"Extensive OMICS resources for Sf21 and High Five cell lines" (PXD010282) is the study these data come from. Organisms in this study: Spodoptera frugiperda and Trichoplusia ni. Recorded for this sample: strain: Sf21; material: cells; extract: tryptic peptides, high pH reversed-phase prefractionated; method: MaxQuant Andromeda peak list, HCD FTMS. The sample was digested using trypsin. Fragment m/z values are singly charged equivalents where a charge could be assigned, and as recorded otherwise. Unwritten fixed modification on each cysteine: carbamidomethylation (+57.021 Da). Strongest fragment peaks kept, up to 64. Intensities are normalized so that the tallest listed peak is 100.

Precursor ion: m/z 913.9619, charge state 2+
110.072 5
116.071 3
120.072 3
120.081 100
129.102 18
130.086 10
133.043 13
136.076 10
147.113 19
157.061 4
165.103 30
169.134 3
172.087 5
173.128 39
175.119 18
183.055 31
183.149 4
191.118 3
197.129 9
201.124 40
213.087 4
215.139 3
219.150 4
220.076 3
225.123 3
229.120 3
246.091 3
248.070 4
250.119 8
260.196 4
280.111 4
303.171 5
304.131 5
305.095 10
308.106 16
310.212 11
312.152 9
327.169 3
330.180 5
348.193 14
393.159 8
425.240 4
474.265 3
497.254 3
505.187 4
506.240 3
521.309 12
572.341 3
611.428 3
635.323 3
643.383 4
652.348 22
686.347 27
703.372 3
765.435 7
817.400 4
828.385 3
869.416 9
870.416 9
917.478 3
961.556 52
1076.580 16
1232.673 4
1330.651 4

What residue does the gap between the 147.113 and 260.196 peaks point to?
The step is 113.083; leucine or isoleucine (L/I) has residue mass 113.084 and matches it.

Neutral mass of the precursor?
1825.909 Da; that is (m/z − 1.00728) times 2.

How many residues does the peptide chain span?
The peptide is 16 residues long.

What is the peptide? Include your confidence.
SLFCSGVDPVIMNFIK
Confidence: strong, 90%
Other contenders: SIFCSGVDPVIMNFIK [very weak, 10%]

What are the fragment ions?
immonium F 120.081, y8 961.556, b2 201.124, a2 173.128, y5 652.348, y1 147.113, y1-H2O 129.102, int(FC) 308.106, y9 1076.580, b3 348.193, immonium C(cam) 133.043, y4 521.309, int(PVI) 310.212, int(CSG) 305.095, y1-NH3 130.086, int(PV) 197.129, int(MNF) 393.159, y6 765.435, b3-H2O 330.180, y2 260.196, int(FC-CO) 280.111, y11 1232.673, int(DP) 213.087, int(DPVI) 425.240, int(CS) 248.070, int(CS-CO) 220.076, int(MN) 246.091, y5-NH3 635.323, int(PV-CO) 169.134, int(IMNF) 506.240

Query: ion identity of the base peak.
The peak at m/z 120.081 is immonium F: the immonium ion of phenylalanine.